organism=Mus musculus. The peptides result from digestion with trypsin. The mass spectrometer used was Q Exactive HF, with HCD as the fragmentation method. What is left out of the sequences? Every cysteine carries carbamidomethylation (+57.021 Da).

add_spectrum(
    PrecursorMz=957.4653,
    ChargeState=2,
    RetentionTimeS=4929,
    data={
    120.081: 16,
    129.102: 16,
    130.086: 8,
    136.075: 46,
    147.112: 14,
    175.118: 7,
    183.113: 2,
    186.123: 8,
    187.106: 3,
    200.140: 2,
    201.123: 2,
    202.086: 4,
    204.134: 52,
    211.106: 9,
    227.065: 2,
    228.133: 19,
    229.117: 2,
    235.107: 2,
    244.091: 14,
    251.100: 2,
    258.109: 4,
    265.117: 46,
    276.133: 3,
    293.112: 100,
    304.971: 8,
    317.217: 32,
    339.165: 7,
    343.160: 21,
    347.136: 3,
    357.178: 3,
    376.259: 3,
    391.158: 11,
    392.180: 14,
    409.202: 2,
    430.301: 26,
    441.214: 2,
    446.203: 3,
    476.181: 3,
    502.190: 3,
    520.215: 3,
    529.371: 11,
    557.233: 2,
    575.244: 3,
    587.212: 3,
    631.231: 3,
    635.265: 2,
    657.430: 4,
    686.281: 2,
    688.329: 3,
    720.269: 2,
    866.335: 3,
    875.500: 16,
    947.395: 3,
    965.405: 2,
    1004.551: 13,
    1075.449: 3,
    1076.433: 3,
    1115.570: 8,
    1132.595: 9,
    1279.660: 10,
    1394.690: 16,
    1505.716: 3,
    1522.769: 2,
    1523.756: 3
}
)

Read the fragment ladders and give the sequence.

Charge 2+ and m/z 957.4653 put the neutral mass of the precursor at 1912.916 Da.

Start at 19.018 (water plus a proton) and follow the y series from the C-terminus:
y1 147.112: +128.094 = K
y2 204.134: +57.022 = G
y3 317.217: +113.083 = L/I
y4 430.301: +113.084 = L/I
y5 529.371: +99.070 = V
y6 657.430: +128.059 = Q
y8 875.500: +218.070 = a gap (could be A + M(+15.99), or M + S, in either order)
y9 1004.551: +129.051 = E
y10 1132.595: +128.044 = Q
y11 1279.660: +147.065 = F
y12 1394.690: +115.030 = D
Mass difference, last y ion to MH+: 519.23 = a stretch of undetermined residues

From the N-terminus, the b series, with one proton (1.007) as its origin:
b2 293.112: +292.105 = a gap (could be E + Y, in either order)
b3 392.180: +99.068 = V
b5 635.265: +243.085 = a gap (could be D + Q, or E + N, or G + W, in either order)

Across the two ladders, b 392.180 to the complement of y 1394.690: 128.06 = Q

Result: <292.105>VQDFQE<218.070>QVLLGK, incomplete where a mass is shown. Mass does not tell L from I, so L stands for either.

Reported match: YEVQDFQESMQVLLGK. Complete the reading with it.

YE weighs 292.106, for the gap of 292.105.
SM weighs 218.073, for the gap of 218.070.
Whole peptide: calculated 1912.924 Da, measured 1912.916.

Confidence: 99%
Labelled peaks:
mz,ion
293.112,b2
204.134,y2
265.117,a2
136.075,imm. Y
317.217,y3
430.301,y4
343.160,int(VQD)
228.133,int(VQ)
129.102,y1-H2O
120.081,imm. F
1394.690,y12
875.500,y8
147.112,y1
392.180,b3
244.091,int(QD)
1004.551,y9
529.371,y5
391.158,int(QDF)
1279.660,y11
211.106,int(EV-H2O)
1132.595,y10
186.123,y2-H2O
1115.570,y10-NH3
130.086,y1-NH3
339.165,int(EVQ-H2O)
657.430,y6
258.109,int(QE)
347.136,int(SMQ)
446.203,int(SMQV)
276.133,int(FQ)
357.178,int(EVQ)
187.106,y2-NH3
476.181,int(QESM)
1505.716,y13-NH3
201.123,int(EV-CO)
229.117,int(EV)
200.140,int(VQ-CO)
635.265,b5